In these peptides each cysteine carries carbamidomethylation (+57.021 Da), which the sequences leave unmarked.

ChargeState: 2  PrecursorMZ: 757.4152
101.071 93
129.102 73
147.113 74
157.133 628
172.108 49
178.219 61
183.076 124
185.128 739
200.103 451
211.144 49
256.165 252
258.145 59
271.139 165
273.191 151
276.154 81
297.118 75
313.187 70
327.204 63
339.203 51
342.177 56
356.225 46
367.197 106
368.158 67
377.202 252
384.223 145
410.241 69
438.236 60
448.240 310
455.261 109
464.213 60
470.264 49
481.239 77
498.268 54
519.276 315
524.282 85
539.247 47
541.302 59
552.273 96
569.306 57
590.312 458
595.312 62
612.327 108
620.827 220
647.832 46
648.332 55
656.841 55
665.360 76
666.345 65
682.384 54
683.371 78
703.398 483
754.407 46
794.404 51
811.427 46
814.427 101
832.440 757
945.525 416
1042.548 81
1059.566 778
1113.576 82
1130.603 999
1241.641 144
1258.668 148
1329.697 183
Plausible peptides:
#1 ALAQANLELAAATEK | 99%
Elemental formula: C65H112N18O23; Calculated monoisotopic mass: 1512.8148 Da; Precursor mass error: +0.7 ppm; Explained intensity: 87%; Cleavages seen: 13 of 14; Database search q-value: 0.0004; Peptide ends: one end was not made by the enzyme
Fragment ions: 101.071: Imm-Q | 129.102: y(1)-H2O | 147.113: y(1) | 157.133: a(2) | 172.108: int(AQ-CO) | 185.128: b(2) | 200.103: int(AQ) | 256.165: b(3) | 258.145: y(2)-H2O | 271.139: int(AQA) | 276.154: y(2) | 313.187: int(LAQ) | 327.204: int(LAAA) | 356.225: a(4) | 367.197: b(4)-NH3 | 377.202: y(3) | 384.223: b(4) | 438.236: b(5)-NH3 | 448.240: y(4) | 455.261: b(5) | 470.264: int(NLEL) | 519.276: y(5) | 541.302: a(6) | 552.273: b(6)-NH3 | 569.306: b(6) | 590.312: y(6) | 620.827: y(12)-H2O²⁺ | 656.841: y(13)-NH3²⁺ | 665.360: y(13)²⁺ | 682.384: b(7) | 703.398: y(7) | 794.404: b(8)-NH3 | 811.427: b(8) | 814.427: y(8)-H2O | 832.440: y(8) | 945.525: y(9) | 1042.548: y(10)-NH3 | 1059.566: y(10) | 1113.576: y(11)-NH3 | 1130.603: y(11) | 1241.641: y(12)-NH3 | 1258.668: y(12) | 1329.697: y(13)

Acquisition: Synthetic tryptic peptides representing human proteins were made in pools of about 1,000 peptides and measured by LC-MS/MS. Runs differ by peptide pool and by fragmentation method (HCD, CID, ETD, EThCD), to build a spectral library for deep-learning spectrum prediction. The sample: run type: standard; material: synthetic tryptic peptide pool. The spectra come from Orbitrap Fusion ETD, and fragmentation was by HCD. The peptides are synthetic standards.